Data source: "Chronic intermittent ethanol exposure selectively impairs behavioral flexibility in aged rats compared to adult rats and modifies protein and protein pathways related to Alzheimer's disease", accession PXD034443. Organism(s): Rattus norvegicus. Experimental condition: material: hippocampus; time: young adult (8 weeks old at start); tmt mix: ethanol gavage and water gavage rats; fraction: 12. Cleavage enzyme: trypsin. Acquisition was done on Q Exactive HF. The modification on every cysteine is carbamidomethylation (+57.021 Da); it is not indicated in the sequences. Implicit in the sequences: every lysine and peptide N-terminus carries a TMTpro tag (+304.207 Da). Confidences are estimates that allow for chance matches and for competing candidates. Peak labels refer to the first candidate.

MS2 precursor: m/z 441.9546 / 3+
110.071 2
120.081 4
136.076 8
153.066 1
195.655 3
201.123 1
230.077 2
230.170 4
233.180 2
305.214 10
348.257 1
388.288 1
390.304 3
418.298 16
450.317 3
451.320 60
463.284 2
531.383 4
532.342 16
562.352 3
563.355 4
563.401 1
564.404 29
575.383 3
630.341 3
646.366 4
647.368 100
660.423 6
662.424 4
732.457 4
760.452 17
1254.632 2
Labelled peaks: 451.320 [y1]; 564.404 [y2]; 532.342 [b3]; 647.368 [b4]; 760.452 [b5]; 732.457 [a5]; 662.424 [precursor^2]; 305.214 [cleaved tag]
Match: GGLDIIK
Certainty: 0.85
Alternatives: GGLDILK (confidence 0.10)
Leucine and isoleucine cannot be told apart here.
Elemental formula: C48[13C]14H108N10[15N]4O16; Theoretical neutral mass: 1322.8419 Da; Explained intensity: 75%; Backbone bonds with an ion: 4 of 6; Precursor neutral mass: 1322.842 Da